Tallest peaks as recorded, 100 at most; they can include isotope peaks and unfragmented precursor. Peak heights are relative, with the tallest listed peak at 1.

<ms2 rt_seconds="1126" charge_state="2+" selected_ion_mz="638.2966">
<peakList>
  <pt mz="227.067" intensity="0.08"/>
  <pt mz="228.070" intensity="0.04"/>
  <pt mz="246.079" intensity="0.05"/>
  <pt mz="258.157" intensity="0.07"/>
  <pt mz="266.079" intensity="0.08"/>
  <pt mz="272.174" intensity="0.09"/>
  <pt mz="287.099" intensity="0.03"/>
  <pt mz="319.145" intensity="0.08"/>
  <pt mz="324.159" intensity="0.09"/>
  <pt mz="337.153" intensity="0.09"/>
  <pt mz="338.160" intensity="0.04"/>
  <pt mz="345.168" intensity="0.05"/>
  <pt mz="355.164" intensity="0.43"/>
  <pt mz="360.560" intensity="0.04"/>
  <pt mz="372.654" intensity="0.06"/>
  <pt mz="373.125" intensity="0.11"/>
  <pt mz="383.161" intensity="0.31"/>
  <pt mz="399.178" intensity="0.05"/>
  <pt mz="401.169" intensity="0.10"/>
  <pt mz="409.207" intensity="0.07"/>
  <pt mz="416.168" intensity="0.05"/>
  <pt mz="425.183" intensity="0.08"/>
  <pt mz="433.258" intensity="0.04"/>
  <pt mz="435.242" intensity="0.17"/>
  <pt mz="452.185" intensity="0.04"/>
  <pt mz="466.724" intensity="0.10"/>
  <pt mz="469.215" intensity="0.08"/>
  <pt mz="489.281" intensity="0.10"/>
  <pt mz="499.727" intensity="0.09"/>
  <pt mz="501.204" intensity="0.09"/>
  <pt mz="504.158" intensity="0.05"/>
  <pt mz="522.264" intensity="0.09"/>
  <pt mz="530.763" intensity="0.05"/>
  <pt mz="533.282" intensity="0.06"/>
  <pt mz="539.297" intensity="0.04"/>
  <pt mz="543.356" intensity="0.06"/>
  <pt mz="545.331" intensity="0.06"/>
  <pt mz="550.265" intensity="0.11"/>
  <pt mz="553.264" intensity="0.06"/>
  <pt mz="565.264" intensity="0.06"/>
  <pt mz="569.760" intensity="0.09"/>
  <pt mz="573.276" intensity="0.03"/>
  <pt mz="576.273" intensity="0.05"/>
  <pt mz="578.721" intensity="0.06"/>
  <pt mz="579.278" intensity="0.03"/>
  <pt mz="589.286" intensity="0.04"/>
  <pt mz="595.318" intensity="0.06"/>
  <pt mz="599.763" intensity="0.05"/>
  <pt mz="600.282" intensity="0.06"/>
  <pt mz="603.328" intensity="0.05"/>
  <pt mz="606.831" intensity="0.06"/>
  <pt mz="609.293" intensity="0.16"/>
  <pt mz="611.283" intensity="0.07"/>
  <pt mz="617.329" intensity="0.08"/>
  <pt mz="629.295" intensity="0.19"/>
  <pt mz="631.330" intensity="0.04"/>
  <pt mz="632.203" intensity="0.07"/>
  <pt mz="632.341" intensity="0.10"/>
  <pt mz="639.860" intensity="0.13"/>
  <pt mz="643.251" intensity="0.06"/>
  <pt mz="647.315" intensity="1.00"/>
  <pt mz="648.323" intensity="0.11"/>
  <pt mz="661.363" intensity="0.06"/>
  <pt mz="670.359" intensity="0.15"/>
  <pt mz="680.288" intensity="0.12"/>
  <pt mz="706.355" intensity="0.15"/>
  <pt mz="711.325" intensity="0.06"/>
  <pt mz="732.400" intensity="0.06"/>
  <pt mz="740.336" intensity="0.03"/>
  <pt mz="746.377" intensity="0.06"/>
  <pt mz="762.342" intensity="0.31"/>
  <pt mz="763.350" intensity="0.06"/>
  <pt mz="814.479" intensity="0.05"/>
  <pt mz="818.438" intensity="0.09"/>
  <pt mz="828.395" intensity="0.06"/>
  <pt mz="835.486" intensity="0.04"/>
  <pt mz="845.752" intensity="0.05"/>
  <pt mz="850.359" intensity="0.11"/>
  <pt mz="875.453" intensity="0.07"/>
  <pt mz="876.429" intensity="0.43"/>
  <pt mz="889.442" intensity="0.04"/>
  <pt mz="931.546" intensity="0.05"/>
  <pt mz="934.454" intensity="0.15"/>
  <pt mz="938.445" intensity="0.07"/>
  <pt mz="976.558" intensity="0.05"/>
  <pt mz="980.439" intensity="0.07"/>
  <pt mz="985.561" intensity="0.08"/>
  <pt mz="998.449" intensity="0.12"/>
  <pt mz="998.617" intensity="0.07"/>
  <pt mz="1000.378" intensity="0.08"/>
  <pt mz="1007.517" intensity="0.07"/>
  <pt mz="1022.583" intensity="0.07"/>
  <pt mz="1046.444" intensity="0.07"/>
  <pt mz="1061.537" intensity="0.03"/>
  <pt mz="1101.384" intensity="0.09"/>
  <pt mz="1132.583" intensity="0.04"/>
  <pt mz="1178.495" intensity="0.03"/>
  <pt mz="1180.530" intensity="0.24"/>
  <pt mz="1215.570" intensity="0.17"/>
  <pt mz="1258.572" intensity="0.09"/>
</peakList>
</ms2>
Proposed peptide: EDGVLDPDYPR
Reliability: 99%
Explained intensity: 28%
From protein: Vitronectin (VTN, P04004)
Location: 231-241
Organism: Homo sapiens
Specificity: one end was not made by the enzyme
What each peak is:
272.174: y2
435.242: y3
550.265: y4
647.315: y5
324.159: y5++
762.342: y6
401.169: b4
565.264: y10-NH3++
227.067: b2-H2O
383.161: b4-H2O
629.295: precursor-H2O++
648.323: y5 isotope
763.350: y6 isotope

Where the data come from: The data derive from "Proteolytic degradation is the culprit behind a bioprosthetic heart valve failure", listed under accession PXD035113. Organism: Homo sapiens. Proteolysis: trypsin. Note that the instrument was maXis.